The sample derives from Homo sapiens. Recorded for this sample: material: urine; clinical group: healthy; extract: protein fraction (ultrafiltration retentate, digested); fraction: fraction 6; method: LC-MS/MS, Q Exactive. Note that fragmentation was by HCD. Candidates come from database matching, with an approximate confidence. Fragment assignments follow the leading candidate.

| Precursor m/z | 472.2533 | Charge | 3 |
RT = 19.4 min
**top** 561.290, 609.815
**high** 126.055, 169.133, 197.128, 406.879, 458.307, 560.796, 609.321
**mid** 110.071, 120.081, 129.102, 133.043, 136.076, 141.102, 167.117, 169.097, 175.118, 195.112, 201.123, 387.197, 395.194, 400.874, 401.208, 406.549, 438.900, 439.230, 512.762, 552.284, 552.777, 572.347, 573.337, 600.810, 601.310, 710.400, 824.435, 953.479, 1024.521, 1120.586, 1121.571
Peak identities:
- 110.071: imm H
- 141.102: internal PA-CO
- 167.117: internal PP-CO
- 169.097: internal PA
- 169.133: a2
- 175.118: y1
- 195.112: internal PP
- 197.128: b2
- 395.194: internal PPAE
- 406.879: y11 3+
- 439.230: y12 3+
- 458.307: y4
- 512.762: y9 2+
- 552.284: y10-H2O 2+
- 552.777: y10-NH3 2+
- 561.290: y10 2+
- 573.337: y5
- 600.810: y11-H2O 2+
- 601.310: y11-NH3 2+
- 609.815: y11 2+
- 710.400: y6
- 824.435: y7
- 953.479: y8
- 1024.521: y9
- 1121.571: y10
Sequences that fit: {"VPPPAENHN[Deamidated]GIIR": "almost certain"}
Formula: C62H99N19O19
Theoretical neutral mass: 1413.7365 Da
Error: +1.1 ppm
Explained intensity: 74%
Backbone bonds with an ion: 10 of 12
Protein: Roundabout homolog 4 (ROBO4, Q8WZ75)
Organism: Homo sapiens
Neutral mass: 1413.738 Da
Residues whose order the peaks leave open: G10-I12